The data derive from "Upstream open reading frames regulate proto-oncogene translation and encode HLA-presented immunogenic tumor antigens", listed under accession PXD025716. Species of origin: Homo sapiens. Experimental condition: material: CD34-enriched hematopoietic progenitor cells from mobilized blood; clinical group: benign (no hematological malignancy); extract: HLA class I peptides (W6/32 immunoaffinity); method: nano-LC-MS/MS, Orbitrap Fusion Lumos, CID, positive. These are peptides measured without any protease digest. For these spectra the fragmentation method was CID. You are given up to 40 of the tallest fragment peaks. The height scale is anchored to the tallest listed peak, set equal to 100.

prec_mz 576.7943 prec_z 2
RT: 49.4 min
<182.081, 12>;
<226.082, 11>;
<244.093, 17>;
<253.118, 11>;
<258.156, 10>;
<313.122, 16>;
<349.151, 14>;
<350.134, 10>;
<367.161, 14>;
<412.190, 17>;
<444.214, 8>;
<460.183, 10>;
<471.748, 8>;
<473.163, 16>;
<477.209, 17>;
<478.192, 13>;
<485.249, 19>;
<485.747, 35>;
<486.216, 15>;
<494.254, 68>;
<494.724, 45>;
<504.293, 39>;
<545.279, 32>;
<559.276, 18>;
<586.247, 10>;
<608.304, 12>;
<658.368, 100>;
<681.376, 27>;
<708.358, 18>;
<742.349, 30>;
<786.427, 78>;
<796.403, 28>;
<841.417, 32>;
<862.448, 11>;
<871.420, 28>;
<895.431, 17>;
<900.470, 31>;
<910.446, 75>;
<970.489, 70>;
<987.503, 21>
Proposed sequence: TRTWIQNSF (prob. 99%)
Elemental formula: C52H77N15O15; Calculated mass: 1151.5724 Da; Mass error: +1.5 ppm; Intensity explained: 44%; Cleavages seen: 6 of 8; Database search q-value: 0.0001; Measured neutral mass: 1151.574 Da; Residues the ladder does not order: T1-R2, T3-W4
Interpreted peaks: 253.118 -> y2 | 258.156 -> b2 | 349.151 -> y3-H2O | 350.134 -> y3-NH3 | 367.161 -> y3 | 477.209 -> y4-H2O | 478.192 -> y4-NH3 | 485.249 -> b8-H2O++ | 494.254 -> b8++ | 545.279 -> b4 | 608.304 -> y5 | 658.368 -> b5 | 786.427 -> b6 | 895.431 -> y7 | 900.470 -> b7 | 987.503 -> b8
Likely also present: NENDIRVM(ox)F (2+, m/z 577.27): 244.093 -> b2 | 313.122 -> y2 | 412.190 -> y3 | 473.163 -> b4 | 586.247 -> b5 | 681.376 -> y5 | 742.349 -> b6 | 796.403 -> y6 | 841.417 -> b7 | 910.446 -> y7